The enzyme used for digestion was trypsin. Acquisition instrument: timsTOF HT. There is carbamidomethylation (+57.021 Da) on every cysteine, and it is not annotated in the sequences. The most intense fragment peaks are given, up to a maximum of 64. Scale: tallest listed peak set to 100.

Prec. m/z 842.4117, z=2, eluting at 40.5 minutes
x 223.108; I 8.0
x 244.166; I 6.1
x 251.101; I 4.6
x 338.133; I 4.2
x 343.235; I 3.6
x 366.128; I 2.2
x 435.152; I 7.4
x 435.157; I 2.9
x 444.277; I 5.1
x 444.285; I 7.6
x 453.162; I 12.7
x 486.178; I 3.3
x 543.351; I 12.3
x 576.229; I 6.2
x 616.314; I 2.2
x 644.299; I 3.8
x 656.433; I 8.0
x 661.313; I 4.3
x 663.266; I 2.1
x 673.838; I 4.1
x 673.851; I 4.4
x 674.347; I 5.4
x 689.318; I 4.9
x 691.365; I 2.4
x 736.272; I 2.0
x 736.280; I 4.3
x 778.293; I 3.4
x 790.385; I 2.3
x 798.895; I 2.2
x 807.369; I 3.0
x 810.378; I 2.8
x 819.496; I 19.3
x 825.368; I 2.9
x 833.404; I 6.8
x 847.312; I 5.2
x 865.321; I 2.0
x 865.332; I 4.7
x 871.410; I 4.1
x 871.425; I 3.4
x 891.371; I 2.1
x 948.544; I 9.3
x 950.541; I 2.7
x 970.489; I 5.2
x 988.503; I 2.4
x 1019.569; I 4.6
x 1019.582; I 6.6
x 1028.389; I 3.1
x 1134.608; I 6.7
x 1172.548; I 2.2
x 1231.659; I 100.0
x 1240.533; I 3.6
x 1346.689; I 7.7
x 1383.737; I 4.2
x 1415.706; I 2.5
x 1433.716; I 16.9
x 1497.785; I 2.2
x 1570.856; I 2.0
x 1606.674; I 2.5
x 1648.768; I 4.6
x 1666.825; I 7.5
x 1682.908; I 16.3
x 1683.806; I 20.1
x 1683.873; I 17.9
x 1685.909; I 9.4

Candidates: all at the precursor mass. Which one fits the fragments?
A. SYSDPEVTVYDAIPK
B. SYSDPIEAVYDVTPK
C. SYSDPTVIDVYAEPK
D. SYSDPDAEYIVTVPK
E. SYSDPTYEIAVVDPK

The answer is D. Series b and y, matched ions: 10 for A, 12 for B, 10 for C, 21 for D and 10 for E.

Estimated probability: 0.99
Marked peaks: y(11) at 1231.659; precursor at 1683.806; y(7) at 819.496; y(13) at 1433.716; b(4) at 453.162; y(5) at 543.351; y(8) at 948.544; a(2) at 223.108; y(6) at 656.433; y(12) at 1346.689; y(4) at 444.285; b(4)-H2O at 435.152; precursor-H2O^2 at 833.404; y(10) at 1134.608; y(9) at 1019.582; internal PDAEY at 576.229; y(2) at 244.166; y(12)^2 13C at 674.347; b(8)-H2O at 847.312; internal PDAEYI at 689.318; b(2) at 251.101; y(12)^2 at 673.851; b(7) at 736.280; b(3) at 338.133; b(11) at 1240.533; y(3) at 343.235; b(9) at 1028.389; y(13)-H2O at 1415.706; y(14)-NH3^2 at 790.385; internal YSD at 366.128; y(14)^2 at 798.895; b(8) at 865.321